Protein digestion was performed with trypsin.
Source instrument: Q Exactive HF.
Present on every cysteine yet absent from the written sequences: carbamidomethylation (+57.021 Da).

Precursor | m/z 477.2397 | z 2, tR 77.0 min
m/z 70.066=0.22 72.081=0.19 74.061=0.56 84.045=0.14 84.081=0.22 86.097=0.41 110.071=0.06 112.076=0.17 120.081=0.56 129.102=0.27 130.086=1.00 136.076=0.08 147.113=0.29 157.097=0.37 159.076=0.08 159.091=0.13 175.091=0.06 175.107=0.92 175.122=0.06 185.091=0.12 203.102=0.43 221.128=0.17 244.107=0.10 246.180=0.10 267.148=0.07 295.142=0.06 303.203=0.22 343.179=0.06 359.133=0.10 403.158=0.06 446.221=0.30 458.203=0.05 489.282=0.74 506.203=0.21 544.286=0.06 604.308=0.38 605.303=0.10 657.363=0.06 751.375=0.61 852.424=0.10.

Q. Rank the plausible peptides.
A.
1) TTFDWGVK (0.99)

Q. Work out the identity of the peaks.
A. [(147.11, "y1"), (246.18, "y2"), (303.20, "y3"), (489.28, "y4"), (604.31, "y5"), (751.38, "y6"), (852.42, "y7"), (203.10, "b2"), (129.10, "y1-H2O"), (130.09, "y1-NH3"), (185.09, "b2-H2O"), (74.06, "a1"), (175.11, "a2"), (157.10, "int GV"), (244.11, "int WG"), (343.18, "int WGV"), (359.13, "int DWG"), (458.20, "int DWGV"), (506.20, "int FDWG"), (72.08, "imm. V"), (84.08, "imm. K-NH3"), (120.08, "imm. F"), (159.09, "imm. W")]

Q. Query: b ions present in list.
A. b2.

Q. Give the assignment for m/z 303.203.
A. The annotation at m/z 303.203 is y3, which stands for the last 3 residues (GVK), charge 1+.

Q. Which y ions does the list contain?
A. y1, y2, y3, y4, y5, y6 and y7.